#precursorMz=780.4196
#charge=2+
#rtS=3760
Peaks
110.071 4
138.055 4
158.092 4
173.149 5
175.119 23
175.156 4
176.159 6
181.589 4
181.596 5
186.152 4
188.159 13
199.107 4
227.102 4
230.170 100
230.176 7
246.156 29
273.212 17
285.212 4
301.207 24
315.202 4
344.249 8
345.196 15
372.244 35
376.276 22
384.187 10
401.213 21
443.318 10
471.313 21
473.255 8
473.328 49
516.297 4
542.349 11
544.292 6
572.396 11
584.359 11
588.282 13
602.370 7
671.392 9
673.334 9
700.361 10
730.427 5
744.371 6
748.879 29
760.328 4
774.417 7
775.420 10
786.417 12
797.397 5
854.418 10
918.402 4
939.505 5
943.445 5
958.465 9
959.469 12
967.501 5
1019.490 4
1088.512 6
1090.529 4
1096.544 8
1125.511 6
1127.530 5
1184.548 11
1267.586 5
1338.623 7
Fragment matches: 230.170 whole tag | 273.212 a1 | 301.207 b1 | 344.249 a2 | 372.244 b2 | 376.276 y1 | 443.318 a3 | 471.313 b3 | 473.328 y2 | 542.349 b4 | 584.359 y3-18 | 602.370 y3 | 671.392 b5 | 774.417 y5 | 786.417 b6 | 958.465 b8
Peptide call: [TMT6plex]-AAVAEDGDEPK[TMT6plex]
Estimated confidence: very strong, 99%
Other possibilities: nothing close
Modifications: a TMT 6/10/11-plex tag on the N-terminus and a TMT 6/10/11-plex tag on K11 | Elemental formula: C61[13C]8H112N14[15N]2O24 | Matched intensity: 47% | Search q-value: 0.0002 | Protein match: DNA repair nuclease/redox regulator APEX1 (APEX1, A0A8D0YHX9) | Location: 8-18 | Taxon: Sus scrofa | Neutral mass: 1558.825 Da

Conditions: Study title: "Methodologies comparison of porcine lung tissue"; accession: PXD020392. The sample was obtained from Sus scrofa domesticus. Conditions of this sample: material: lung tissue; tmt mix: control and hydrogen sulfide inhalation lung samples; fraction: fraction 4. The sample was digested using trypsin. Note that the data were acquired on Orbitrap Fusion Lumos with HCD fragmentation.